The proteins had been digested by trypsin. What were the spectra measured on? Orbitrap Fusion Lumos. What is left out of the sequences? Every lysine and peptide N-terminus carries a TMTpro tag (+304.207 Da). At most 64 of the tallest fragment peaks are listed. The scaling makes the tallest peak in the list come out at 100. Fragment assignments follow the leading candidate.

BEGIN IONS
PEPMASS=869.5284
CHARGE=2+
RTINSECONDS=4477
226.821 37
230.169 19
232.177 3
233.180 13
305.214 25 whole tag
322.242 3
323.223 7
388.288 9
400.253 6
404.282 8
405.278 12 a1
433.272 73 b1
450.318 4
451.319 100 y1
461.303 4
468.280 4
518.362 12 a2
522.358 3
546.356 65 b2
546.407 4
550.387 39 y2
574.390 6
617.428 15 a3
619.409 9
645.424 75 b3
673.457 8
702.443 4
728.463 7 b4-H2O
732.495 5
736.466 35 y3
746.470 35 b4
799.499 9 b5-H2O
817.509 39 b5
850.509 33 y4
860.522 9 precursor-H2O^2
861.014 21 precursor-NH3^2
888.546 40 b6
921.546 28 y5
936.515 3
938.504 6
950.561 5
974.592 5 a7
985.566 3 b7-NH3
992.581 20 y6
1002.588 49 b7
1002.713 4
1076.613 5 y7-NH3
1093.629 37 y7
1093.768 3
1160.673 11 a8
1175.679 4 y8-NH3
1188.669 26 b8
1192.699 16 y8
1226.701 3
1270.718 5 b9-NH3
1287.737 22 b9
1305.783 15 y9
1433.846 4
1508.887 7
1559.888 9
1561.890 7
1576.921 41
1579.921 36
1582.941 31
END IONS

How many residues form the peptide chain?
It has 10 residues.

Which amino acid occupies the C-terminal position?
That is lysine (K).

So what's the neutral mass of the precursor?
The m/z less the proton mass (1.00728), all multiplied by 2, is 1737.042 Da.

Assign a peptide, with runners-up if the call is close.
  QLVTAANWVK, probability 99%

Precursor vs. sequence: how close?
A theoretical m/z of 869.5290 puts the error at -0.7 ppm.

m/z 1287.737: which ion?
m/z 1287.737 corresponds to b9, i.e. the first 9 residues (QLVTAANWV), charge 1+.